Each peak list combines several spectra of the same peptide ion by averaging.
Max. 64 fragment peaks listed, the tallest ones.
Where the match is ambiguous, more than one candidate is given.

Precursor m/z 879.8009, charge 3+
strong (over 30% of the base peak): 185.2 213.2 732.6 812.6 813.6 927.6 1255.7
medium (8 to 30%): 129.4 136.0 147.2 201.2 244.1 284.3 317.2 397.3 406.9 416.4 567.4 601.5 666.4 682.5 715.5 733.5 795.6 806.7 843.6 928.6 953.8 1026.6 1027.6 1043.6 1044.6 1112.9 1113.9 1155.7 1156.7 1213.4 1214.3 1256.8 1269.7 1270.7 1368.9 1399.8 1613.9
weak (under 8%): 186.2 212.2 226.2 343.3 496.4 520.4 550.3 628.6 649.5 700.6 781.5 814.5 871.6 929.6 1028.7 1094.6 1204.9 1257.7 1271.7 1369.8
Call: IVAEYRPPTIDINEVDPNGQVAVK, very high
Elemental formula: C117H189N31O38; Explained intensity: 62%
Fragment annotation: 147.2 y1 | 185.2 a2 | 213.2 b2 | 284.3 b3 | 317.2 y3 | 406.9 y8^2+ | 416.4 y4 | 601.5 y6 | 628.6 b11^2+ | 715.5 y7 | 732.6 b6 | 733.5 b6 13C | 806.7 b14^2+ | 812.6 y8 | 813.6 y8 13C | 927.6 y9 | 928.6 y9 13C | 953.8 y18^2+ | 1026.6 y10 | 1155.7 y11 | 1213.4 y22^2+ | 1255.7 b11 | 1256.8 b11 13C | 1269.7 y12 | 1368.9 b12 | 1369.8 b12 13C

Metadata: The material is from Zea mays. Fragmentation was carried out by HCD. The fragment scans are low resolution (about ±0.5 m/z).